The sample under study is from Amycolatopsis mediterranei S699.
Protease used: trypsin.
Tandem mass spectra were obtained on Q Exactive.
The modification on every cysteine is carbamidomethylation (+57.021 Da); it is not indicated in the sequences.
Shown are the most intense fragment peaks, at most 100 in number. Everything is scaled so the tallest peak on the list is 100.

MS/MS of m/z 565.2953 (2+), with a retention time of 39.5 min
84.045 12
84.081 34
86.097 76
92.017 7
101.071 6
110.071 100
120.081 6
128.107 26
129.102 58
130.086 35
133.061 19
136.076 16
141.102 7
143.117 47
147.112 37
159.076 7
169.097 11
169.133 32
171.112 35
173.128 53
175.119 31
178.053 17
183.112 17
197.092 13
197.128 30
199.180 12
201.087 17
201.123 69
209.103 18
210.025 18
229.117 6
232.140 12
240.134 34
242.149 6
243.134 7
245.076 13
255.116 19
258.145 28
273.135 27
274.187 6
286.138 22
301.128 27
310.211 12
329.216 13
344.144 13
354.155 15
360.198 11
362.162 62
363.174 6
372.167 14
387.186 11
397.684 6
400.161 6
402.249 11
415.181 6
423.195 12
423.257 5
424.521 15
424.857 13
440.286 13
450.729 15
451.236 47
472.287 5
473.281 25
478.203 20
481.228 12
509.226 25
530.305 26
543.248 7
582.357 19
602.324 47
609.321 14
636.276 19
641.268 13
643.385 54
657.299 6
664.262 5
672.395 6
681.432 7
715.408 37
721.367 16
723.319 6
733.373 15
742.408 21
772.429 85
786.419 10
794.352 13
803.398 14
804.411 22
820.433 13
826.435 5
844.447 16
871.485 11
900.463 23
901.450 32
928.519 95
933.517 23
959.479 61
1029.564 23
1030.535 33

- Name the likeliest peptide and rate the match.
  {"VADELELQGR": "99%"}

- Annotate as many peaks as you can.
  imm. E-H2O 84.045
imm. L/I 86.097
imm. Q 101.071
a2 143.117
b2 171.112
y1 175.119
y2 232.140
a3 258.145
b3 286.138
y3 360.198
a4 387.186
b4 415.181
y4 473.281
y5 602.324
y6 715.408
y7-H2O 826.435
y7 844.447
y8 959.479
Probable co-eluting peptide: HYAHVDAPGHADYIK (3+), giving y1 147.112, b2 301.128, b3 372.167, y3 423.257, b4 509.226, y5 609.321, b6 723.319, b7 794.352, y7 803.398